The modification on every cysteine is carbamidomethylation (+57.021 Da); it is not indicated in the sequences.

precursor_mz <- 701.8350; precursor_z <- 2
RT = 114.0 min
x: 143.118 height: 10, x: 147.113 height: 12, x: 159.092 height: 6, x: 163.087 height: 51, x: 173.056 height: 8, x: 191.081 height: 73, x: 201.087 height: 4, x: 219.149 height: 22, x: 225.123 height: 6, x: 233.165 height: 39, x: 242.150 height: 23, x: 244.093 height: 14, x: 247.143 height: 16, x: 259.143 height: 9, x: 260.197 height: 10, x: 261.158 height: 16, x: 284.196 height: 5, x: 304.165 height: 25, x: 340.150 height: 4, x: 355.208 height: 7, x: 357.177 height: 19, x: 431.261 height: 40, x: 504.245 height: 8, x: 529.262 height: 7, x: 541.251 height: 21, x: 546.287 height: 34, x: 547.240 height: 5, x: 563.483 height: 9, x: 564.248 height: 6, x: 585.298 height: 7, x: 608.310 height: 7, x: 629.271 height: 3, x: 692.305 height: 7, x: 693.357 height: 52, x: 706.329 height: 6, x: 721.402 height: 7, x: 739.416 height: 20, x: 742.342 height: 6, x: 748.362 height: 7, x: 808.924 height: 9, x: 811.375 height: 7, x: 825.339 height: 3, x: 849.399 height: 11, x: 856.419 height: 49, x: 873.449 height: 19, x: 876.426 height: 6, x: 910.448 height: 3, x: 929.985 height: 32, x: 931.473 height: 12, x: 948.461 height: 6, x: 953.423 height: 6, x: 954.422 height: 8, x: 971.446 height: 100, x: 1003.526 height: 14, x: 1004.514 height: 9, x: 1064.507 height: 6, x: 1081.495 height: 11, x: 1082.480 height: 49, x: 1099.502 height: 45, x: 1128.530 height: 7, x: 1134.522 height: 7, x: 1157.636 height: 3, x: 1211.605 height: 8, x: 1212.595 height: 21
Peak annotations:
- y1, 147.113
- y2, 260.197
- y4, 431.261
- y5, 546.287
- y6, 693.357
- y7, 856.419
- y8, 971.446
- y9, 1099.502
- y10, 1212.595
- b1, 191.081
- b2, 304.165
- y5-NH3, 529.262
- y8-NH3, 954.422
- y9-H2O, 1081.495
- y9-NH3, 1082.480
- y9-H2O^2+, 541.251
- b5-H2O, 692.305
- a1, 163.087
- internal-DG, 173.056
- internal-LQ, 242.150
- internal-QD, 244.093
- internal-LQD, 357.177
Best candidate: (+43.01)-FLQDYFDGNLK (99%)
Modified residues: carbamylation on the N-terminus; Molecular formula: C65H91N15O20; Calculated mass: 1401.6565 Da; Precursor mass error: -0.7 ppm; Matched intensity: 63%; Backbone bonds with an ion: 9 of 10; Protein: Protein disulfide-isomerase A3 (PDIA3, P30101); Protein positions: 352-362; Organism: Homo sapiens

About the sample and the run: The analysed material came from Homo sapiens. Sample details: strain: NB4; material: cells; medium: RPMI-1640; method: label-free nanoLC-MS/MS, Q Exactive, Top10 HCD. Proteins were digested with trypsin. Ions fragmented via HCD.